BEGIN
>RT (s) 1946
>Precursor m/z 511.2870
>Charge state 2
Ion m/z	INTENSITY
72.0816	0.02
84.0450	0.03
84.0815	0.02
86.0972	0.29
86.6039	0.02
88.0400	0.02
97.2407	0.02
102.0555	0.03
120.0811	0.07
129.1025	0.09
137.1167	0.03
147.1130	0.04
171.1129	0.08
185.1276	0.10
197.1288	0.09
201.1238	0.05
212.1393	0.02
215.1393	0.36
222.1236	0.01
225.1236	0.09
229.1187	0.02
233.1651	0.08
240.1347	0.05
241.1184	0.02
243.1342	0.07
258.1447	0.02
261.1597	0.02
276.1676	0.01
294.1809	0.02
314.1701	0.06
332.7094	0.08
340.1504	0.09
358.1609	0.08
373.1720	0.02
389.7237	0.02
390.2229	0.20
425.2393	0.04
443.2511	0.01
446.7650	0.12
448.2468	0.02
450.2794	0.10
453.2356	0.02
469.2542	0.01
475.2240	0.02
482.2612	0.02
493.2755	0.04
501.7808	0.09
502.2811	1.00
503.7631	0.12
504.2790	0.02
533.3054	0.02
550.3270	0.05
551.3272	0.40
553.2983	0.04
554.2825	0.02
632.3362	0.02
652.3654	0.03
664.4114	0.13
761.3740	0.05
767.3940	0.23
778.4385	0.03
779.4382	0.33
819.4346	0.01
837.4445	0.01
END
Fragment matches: 185.1276 (y1 +R[+10.0083]), 314.1701 (y2 +E), 450.2794 (y3 +K[+8.0142]), 551.3272 (y4 +T), 276.1676 (y4++), 664.4114 (y5 +I), 332.7094 (y5++), 779.4382 (y6 +D), 390.2229 (y6++), 446.7650 (y7++ +L), 243.1342 (b2 +EL), 358.1609 (b3 +D), 837.4445 (b7), 225.1236 (b2-H2O), 340.1504 (b3-H2O), 453.2356 (b4-H2O), 554.2825 (b5-H2O), 819.4346 (b7-H2O), 102.0555 (a1), 215.1393 (a2), 502.2811 (precursor-H2O++), 201.1238 (LD-CO internal), 229.1187 (LD internal), 443.2511 (LDIT internal), 84.0450 (imm. E-H2O), 86.0972 (imm. L/I), 88.0400 (imm. D)
Matches:
* ELDITK[+8.0142]ER[+10.0083], high
Theoretical neutral mass: 1020.5570 Da; Matched intensity: 70%; Measured neutral mass: 1020.559 Da; Order not shown by the fragments: none

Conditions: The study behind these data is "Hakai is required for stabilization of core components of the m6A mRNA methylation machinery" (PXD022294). The sample was sourced from Drosophila melanogaster. Sample conditions: strain: S2R+; material: cells; silac mix: Hakai knockdown (heavy) vs lacZ control knockdown (light), forward. The protease here was trypsin. Mass spectrometer: Q Exactive Plus. Fragmentation method: HCD.